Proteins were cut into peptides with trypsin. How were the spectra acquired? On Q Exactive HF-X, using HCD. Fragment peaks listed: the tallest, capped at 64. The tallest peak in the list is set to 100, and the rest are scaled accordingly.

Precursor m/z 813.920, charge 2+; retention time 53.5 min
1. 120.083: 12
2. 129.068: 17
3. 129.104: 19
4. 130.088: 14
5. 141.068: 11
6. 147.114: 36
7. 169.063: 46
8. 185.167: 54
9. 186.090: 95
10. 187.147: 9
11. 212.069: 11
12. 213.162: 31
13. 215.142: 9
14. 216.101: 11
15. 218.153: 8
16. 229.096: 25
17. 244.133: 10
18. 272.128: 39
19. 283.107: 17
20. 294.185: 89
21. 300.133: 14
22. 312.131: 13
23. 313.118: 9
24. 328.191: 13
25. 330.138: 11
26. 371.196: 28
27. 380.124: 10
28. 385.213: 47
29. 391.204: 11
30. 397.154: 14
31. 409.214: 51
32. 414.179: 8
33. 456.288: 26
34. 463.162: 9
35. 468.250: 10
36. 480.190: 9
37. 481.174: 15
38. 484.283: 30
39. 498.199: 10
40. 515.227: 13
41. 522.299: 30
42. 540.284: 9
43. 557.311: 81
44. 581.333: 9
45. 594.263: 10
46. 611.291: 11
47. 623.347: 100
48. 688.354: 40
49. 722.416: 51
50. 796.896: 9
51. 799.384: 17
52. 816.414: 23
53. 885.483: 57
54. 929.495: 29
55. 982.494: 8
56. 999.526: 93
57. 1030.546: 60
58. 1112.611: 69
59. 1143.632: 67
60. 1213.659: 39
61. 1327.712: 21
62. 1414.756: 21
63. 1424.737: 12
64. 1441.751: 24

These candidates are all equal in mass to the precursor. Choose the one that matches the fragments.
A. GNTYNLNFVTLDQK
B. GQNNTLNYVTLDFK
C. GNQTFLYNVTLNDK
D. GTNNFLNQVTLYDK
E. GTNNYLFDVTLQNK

Best fit: B

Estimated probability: 99%
Ion assignments: {"120.083": "immonium F", "129.104": "y1-H2O", "130.088": "y1-NH3", "147.114": "y1", "169.063": "b2-NH3", "186.090": "b2", "187.147": "int(TL-CO)", "215.142": "int(TL)", "216.101": "int(NT)", "229.096": "int(NN)", "283.107": "b3-NH3", "294.185": "y2", "300.133": "b3", "391.204": "y3-H2O", "397.154": "b4-NH3", "409.214": "y3", "414.179": "b4", "498.199": "b5-NH3", "515.227": "b5", "522.299": "y4", "611.291": "b6-NH3", "623.347": "y5", "722.416": "y6", "885.483": "y7", "982.494": "y8-NH3", "999.526": "y8", "1112.611": "y9", "1213.659": "y10", "1327.712": "y11", "1441.751": "y12"}